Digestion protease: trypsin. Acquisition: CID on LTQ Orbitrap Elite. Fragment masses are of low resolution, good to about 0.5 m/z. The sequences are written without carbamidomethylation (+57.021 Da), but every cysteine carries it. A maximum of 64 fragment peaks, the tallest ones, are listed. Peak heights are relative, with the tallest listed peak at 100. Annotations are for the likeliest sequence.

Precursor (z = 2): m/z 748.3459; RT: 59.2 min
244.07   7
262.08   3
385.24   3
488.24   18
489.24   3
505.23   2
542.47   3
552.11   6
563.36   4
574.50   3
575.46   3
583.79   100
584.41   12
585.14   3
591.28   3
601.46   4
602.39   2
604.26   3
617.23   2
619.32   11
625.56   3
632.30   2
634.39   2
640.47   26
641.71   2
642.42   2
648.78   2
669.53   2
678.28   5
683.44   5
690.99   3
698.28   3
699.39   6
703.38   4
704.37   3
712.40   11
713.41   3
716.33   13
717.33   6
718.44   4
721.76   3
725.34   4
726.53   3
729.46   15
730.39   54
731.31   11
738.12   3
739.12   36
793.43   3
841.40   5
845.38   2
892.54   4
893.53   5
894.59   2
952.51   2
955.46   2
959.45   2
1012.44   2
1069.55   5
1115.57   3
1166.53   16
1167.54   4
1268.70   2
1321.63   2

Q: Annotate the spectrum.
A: {"563.36": "y4", "583.79": "y10++", "640.47": "y11++", "678.28": "y5", "739.12": "parent-H2O++", "841.40": "y6", "955.46": "y7", "1012.44": "y8", "1069.55": "y9", "1166.53": "y10", "1167.54": "y10 isotope", "1321.63": "b12"}

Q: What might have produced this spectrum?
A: TDLPGGNYDQLM(ox)R [near certain]

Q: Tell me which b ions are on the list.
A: b12.

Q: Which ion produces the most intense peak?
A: The ion y10++ gives the peak at m/z 583.79; it corresponds to the last 10 residues (PGGNYDQLMR), charge 2+.

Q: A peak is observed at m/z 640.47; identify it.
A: m/z 640.47 corresponds to y11++, i.e. the last 11 residues (LPGGNYDQLMR), charge 2+.

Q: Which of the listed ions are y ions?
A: y4, y5, y6, y7, y8, y9, y10 and y11.